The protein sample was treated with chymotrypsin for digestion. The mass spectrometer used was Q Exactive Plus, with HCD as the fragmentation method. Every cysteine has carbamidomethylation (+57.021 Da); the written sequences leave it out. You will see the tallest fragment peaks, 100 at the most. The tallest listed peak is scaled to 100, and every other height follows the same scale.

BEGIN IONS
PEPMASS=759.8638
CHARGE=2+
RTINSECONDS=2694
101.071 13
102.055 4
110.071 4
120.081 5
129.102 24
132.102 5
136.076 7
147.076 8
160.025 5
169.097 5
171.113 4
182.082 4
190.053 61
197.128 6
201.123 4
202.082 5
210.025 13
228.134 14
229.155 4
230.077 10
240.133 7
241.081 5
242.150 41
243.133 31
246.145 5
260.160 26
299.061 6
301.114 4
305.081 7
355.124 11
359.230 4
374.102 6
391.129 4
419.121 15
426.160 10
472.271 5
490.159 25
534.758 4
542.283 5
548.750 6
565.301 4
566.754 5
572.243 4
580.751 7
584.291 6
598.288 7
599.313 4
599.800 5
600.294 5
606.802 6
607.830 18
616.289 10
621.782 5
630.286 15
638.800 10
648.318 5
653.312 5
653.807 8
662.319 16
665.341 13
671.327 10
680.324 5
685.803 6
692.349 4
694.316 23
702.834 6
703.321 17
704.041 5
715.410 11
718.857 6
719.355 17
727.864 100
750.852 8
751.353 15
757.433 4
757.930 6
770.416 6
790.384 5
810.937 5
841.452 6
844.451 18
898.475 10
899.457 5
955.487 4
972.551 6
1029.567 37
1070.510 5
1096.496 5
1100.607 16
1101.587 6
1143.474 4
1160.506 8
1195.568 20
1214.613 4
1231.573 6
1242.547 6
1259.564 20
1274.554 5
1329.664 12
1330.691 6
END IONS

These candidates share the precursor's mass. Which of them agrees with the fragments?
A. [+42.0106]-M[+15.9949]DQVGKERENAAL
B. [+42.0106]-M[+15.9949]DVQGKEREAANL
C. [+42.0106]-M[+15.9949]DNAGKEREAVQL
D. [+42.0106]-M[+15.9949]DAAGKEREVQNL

C, that is, [+42.0106]-M[+15.9949]DNAGKEREAVQL. The matched b and y ions number 7 for A, 8 for B, 20 for C and 8 for D.

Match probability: 99%
Labelled peaks: 727.86: precursor-CH4SO++, 190.05: b1, 242.15: y2-H2O, 1029.57: y9, 243.13: y2-NH3, 260.16: y2, 490.16: b4, 694.32: b12++, 1259.56: b11, 1195.57: b11-CH4SO, 607.83: y11++, 844.45: y7, 1100.61: y10, 419.12: b3, 630.29: b11++, 751.35: precursor-NH3++, 228.13: internal VQ, 665.34: y12++, 101.07: immonium Q, 1329.66: y12, 355.12: b3-CH4SO, 715.41: y6, 230.08: internal DN, 426.16: b4-CH4SO, 750.85: precursor-H2O++, 1160.51: b10, 580.75: b10++, 305.08: b2, 1231.57: a11, 972.55: y8, 1242.55: b11-NH3, 685.80: b12-NH3++, 132.10: y1, 1096.50: b10-CH4SO, 241.08: b2-CH4SO, 621.78: b11-NH3++, 542.28: y5-NH3, 202.08: internal DN-CO, 391.13: a3, 301.11: internal DNA, 359.23: y3, 599.31: y11-NH3++, 102.06: immonium E, 1143.47: b10-NH3, 171.11: internal AV, 572.24: b10-NH3++